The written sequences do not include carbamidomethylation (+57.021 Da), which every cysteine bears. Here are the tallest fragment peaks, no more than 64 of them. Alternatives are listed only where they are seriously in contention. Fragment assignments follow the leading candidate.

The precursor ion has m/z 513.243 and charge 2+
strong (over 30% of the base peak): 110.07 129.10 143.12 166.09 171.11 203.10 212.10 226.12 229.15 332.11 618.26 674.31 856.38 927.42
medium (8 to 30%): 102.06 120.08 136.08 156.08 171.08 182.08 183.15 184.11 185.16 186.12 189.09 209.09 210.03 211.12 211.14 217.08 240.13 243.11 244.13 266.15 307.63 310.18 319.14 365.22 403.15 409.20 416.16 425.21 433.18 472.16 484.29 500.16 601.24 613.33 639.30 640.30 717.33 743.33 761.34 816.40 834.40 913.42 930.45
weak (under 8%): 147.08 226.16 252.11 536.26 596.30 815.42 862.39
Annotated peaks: {"143.12": "a2", "171.11": "b2", "310.18": "y2", "425.21": "y3", "182.08": "y1", "136.08": "imm(Y)", "240.13": "b3-18", "102.06": "imm(E)", "639.30": "y5"}
Candidates, best first:
- VASEDVDKY	near certain, 99%
Mods: none; Formula: C44H68N10O18; Calculated mass: 1024.4713 Da; Cleavages seen: 5 of 8; Source protein: Na(+)/H(+) exchange regulatory cofactor-like protein nrfl-1 (nrfl-1, G5EDM4); Location: 221-229; Protein's organism: Caenorhabditis elegans; Observed mass: 1024.471 Da; Order not fixed by the main ion series: V1-A2, S3-E4, D5-V6

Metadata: The sample comes from Caenorhabditis elegans. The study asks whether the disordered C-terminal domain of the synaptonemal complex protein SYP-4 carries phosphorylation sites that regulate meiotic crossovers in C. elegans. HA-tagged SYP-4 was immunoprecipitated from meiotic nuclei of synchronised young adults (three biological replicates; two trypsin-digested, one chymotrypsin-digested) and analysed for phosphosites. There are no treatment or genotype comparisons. Digested with chymotrypsin.